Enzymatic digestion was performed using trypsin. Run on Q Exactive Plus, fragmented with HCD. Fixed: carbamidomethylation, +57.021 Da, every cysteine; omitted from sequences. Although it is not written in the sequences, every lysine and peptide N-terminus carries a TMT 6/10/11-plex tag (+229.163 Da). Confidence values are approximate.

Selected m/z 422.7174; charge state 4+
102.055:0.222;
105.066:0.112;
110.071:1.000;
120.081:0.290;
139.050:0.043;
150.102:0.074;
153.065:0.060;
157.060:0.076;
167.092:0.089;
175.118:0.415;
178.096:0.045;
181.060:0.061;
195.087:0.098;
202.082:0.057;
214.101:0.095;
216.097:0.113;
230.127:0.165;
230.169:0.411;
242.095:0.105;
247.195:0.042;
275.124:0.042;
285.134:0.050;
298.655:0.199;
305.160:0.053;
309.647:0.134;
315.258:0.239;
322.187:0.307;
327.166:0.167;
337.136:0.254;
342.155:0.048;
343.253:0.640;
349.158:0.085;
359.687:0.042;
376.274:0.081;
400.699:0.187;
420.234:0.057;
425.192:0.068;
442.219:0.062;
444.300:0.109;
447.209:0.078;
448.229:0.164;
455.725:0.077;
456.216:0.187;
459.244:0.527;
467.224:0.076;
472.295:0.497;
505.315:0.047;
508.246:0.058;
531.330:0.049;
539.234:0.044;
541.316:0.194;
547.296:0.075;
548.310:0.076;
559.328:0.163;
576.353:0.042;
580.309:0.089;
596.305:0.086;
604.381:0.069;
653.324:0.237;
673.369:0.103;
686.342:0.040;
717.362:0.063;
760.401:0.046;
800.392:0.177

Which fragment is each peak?
175.118 = y1, 322.187 = y2, 459.244 = y3, 230.127 = y3++, 596.305 = y4, 298.655 = y4++, 653.324 = y5, 327.166 = y5++, 800.392 = y6, 400.699 = y6++, 508.246 = y8++, 343.253 = b1, 472.295 = b2, 559.328 = b3, 673.369 = b4, 760.401 = b5, 305.160 = y2-NH3, 442.219 = y3-NH3, 456.216 = y7-NH3++, 541.316 = b3-H2O, 315.258 = a1, 444.300 = a2, 531.330 = a3, 167.092 = GH-CO internal, 195.087 = GH internal, 202.082 = SN internal, 216.097 = SQ internal, 275.124 = HH internal, 285.134 = HF internal, 342.155 = FGH internal, 102.055 = E immonium, 110.071 = H immonium, 120.081 = F immonium, 230.169 = cleaved tag

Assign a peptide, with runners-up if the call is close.
1. LESNSQFGHHFR (very strong)

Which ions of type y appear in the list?
y1, y2, y3, y4, y5, y6 and y8.

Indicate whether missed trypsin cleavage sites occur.
Zero.

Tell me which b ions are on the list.
b1, b2, b3, b4 and b5.